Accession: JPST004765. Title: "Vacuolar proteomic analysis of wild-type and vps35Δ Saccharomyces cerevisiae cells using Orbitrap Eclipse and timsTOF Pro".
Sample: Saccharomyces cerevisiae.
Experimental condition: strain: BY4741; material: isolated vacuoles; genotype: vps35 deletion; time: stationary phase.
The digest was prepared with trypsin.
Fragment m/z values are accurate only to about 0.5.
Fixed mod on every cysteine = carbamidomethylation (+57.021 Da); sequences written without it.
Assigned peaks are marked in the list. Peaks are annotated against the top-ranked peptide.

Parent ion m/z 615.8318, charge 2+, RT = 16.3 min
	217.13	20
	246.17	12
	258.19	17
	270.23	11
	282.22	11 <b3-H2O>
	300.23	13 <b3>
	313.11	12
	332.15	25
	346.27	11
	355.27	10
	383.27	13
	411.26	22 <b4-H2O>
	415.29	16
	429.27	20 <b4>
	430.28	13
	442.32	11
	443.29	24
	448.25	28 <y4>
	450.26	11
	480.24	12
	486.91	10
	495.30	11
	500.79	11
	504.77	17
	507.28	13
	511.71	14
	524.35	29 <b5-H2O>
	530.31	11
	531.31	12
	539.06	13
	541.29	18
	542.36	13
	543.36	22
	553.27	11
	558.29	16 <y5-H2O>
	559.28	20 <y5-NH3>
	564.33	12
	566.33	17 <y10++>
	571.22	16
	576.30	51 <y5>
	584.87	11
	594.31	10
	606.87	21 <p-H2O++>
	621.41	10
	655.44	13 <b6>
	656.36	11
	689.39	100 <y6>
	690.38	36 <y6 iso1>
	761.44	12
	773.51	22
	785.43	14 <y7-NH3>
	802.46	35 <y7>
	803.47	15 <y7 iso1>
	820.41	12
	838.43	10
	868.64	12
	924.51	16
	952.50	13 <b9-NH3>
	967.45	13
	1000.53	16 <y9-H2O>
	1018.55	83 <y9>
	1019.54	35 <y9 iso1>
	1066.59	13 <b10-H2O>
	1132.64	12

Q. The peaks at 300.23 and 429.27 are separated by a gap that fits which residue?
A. That is a gap of 129.04, so it matches glutamate (E) (residue mass 129.04).

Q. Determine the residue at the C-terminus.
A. Lysine (K).

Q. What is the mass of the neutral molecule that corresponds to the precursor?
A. That works out to 1229.649 Da: (m/z − 1.00728) × 2.

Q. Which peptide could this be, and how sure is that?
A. VLSELLQADDK (prob. 99%)

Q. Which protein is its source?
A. Eukaryotic peptide chain release factor subunit 1 (SUP45, P12385), residues 132 to 142.

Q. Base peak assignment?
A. That peak, m/z 689.39, is y6: the last 6 residues (LQADDK), charge 1+.